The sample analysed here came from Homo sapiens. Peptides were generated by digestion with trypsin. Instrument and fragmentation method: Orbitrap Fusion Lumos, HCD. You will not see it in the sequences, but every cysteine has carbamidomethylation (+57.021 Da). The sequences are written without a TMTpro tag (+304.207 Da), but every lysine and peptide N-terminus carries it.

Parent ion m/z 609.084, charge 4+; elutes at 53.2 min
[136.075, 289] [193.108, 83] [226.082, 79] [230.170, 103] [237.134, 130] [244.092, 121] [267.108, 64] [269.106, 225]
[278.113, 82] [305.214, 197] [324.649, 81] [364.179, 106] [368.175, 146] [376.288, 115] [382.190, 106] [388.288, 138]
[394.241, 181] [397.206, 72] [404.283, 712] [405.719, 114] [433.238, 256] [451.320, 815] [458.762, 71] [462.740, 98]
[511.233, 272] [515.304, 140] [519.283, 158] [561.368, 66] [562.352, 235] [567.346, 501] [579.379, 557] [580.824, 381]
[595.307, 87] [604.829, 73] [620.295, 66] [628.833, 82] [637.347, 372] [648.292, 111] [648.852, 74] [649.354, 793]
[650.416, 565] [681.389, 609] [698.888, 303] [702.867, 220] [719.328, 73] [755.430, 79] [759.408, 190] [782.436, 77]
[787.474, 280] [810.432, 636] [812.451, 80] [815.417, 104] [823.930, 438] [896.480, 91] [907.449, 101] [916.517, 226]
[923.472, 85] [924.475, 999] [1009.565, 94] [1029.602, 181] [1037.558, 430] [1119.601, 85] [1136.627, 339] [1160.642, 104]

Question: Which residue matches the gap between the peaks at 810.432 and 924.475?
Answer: The residue mass of asparagine (N) is 114.043, which matches the gap of 114.043.

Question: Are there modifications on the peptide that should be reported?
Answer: None.

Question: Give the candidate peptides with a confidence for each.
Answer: VYNENLVHMIEHAQK
ID confidence: confident

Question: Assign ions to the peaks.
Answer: 451.320 y1 | 579.379 y2 | 650.416 y3 | 787.474 y4 | 394.241 y4++ | 916.517 y5 | 458.762 y5++ | 1029.602 y6 | 515.304 y6++ | 1160.642 y7 | 580.824 y7++ | 649.354 y8++ | 433.238 y8+++ | 698.888 y9++ | 755.430 y10++ | 812.451 y11++ | 404.283 b1 | 567.346 b2 | 681.389 b3 | 810.432 b4 | 924.475 b5 | 1037.558 b6 | 1136.627 b7 | 637.347 b8++ | 702.867 b9++ | 759.408 b10++ | 823.930 b11++ | 595.307 b12+++ | 561.368 y2-H2O | 562.352 y2-NH3 | 907.449 b5-NH3 | 1119.601 b7-NH3 | 628.833 b8-NH3++ | 815.417 b11-NH3++ | 376.288 a1 | 782.436 a4 | 896.480 a5 | 1009.565 a6 | 604.829 p-NH3++++ | 226.082 internal-NE-H2O | 237.134 internal-VH | 244.092 internal-NE | 267.108 internal-EH | 269.106 internal-HM | 278.113 internal-YN | 368.175 internal-VHM | 382.190 internal-HMI | 511.233 internal-HMIE | 136.075 imm. Y | 305.214 cleaved tag

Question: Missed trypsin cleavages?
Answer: Missed sites: 0.